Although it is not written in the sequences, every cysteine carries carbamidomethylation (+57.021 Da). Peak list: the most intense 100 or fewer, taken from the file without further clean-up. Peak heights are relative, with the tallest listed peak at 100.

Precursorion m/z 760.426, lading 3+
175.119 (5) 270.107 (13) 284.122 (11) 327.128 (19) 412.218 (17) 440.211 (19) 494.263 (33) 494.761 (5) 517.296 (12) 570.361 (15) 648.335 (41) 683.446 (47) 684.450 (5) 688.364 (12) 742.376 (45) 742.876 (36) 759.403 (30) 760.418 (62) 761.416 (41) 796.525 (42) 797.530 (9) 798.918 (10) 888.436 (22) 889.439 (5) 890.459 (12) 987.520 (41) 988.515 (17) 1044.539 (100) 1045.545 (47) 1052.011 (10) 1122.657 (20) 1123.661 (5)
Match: SKQILILPGDGIGPEIMAEAVK
Confidence in the match: 90%
Close rivals: none in contention
Explained intensity: 75%; Cleavages seen: 9 of 21; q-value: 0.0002; From protein: 3-isopropylmalate dehydrogenase (leuB, Q88LE5); Order taken from the database: S1-L5, P8-G11, E15-I16, A18-K22
Fragment matches: 517.296 (y5), 648.335 (y6), 890.459 (y8), 987.520 (y9), 494.263 (y9^2), 1044.539 (y10), 742.376 (y15^2), 798.918 (y16^2), 570.361 (b5), 683.446 (b6), 796.525 (b7), 1122.657 (b11), 270.107 (internal PGD), 284.122 (internal GPE), 327.128 (internal PGDG), 440.211 (internal PGDGI), 494.761 (y9^2 13C), 684.450 (b6 13C), 742.876 (y15^2 13C), 797.530 (b7 13C), 988.515 (y9 13C), 1045.545 (y10 13C), 1123.661 (b11 13C)

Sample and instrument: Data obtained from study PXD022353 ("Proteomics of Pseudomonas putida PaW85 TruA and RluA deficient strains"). Species: Pseudomonas putida KT2440. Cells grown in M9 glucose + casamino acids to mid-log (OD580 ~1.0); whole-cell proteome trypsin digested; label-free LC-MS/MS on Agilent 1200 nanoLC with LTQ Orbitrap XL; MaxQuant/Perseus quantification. The sample: strain: PaW85 (KT2440 isogenic); material: whole cells; genotype: truA deletion; medium: M9 glucose + casamino acids; time: mid-log phase. Digestion: trypsin. Data were collected on LTQ Orbitrap XL.